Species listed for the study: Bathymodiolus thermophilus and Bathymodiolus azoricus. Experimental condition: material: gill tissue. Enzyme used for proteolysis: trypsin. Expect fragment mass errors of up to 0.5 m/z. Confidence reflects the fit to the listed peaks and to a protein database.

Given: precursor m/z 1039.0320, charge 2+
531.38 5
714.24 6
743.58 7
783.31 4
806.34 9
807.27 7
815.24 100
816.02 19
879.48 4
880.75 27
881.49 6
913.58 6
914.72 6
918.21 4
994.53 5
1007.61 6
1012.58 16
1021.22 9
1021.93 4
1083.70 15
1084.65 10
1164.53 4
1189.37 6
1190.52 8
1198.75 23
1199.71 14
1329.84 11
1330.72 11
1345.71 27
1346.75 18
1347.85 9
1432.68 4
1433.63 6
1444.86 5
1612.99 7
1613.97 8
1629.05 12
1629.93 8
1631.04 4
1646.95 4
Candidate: STEMPSVM(ox)N(deam)GLGIVIVSTPK, probability 98%
Modified residues: oxidation on M8 and deamidation on N9
Formula: C89H153N21O31S2
Theoretical neutral mass: 2076.0483 Da
Share of listed intensity explained: 65%
Cleavages seen: 10 of 19
Order not fixed by the main ion series: S1-E3, P5-S6, G10-L11, G12-I13, V16-K20
Fragment matches: y5 = 531.38, b7-18 = 714.24, y7 = 743.58, y16^2 = 815.24, b8 = 879.48, y17^2 = 880.75, y9 = 913.58, b9 = 994.53, y11 = 1083.70, y11 isotope = 1084.65, b11 = 1164.53, y12 = 1198.75, y12 isotope = 1199.71, y13 = 1345.71, y13 isotope = 1346.75, b14 = 1433.63, y14 = 1444.86, y16 = 1629.05, y16 isotope = 1629.93